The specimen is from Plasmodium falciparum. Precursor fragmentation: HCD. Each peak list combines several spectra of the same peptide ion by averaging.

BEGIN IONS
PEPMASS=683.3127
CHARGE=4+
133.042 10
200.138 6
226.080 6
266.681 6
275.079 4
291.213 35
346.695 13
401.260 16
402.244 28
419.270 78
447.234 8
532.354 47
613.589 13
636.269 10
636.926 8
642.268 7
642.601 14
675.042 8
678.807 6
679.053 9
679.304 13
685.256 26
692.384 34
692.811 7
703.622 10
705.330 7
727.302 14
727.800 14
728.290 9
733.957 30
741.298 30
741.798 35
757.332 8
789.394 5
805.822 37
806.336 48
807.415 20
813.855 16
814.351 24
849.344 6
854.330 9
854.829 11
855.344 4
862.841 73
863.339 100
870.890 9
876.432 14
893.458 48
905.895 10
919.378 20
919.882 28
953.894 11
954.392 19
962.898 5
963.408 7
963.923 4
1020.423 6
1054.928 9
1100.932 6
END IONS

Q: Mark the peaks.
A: y1 +K[+144.1021] at 291.213, y2 +Q at 419.270, y3 +I at 532.354, y3^2+ at 266.681, y4 +C[+57.0215] at 692.384, y4^2+ at 346.695, y6 +SN at 893.458, y6^2+ at 447.234, b5 at 705.330, b11^2+ at 741.298, b12^2+ +E at 805.822, b13^2+ +N at 862.841, b14^2+ +I at 919.378, b15^2+ +S at 962.898, y2-H2O at 401.260, y2-NH3 at 402.244, y5-NH3 at 789.394, y6-NH3 at 876.432, y13-NH3^2+ at 870.890, b13-H3PO4^2+ at 813.855, b13-NH3^2+ at 854.330, b15-H2O^2+ at 953.894, b15-NH3^2+ at 954.392, p-H2O^4+ at 678.807, p-NH3^4+ at 679.053, int. NC[+57.0215] at 275.079, imm(C(cam)) at 133.042, p-NH3^4+ isotope at 679.304, b11^2+ isotope at 741.798, b12^2+ isotope at 806.336, b13-H3PO4^2+ isotope at 814.351, b13-NH3^2+ isotope at 854.829, b13-NH3^2+ 2nd isotope at 855.344, b13^2+ isotope at 863.339, b14^2+ isotope at 919.882, b15^2+ isotope at 963.408, b15^2+ 2nd isotope at 963.923

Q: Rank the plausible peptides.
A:
1. [+144.1021]-VSNMEMHS[+79.9663]NNIENISNC[+57.0215]IQK[+144.1021] - highly likely
2. [+144.1021]-VS[+79.9663]NMEMHSNNIENISNC[+57.0215]IQK[+144.1021] - less likely
Positional isomers that this scan does not fully resolve.

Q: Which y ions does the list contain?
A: y1, y2, y3, y4 and y6.

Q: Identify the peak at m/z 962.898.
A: Assignment for m/z 962.898: b15^2+, i.e. the first 15 residues (VSNMEMHSNNIENIS), charge 2+.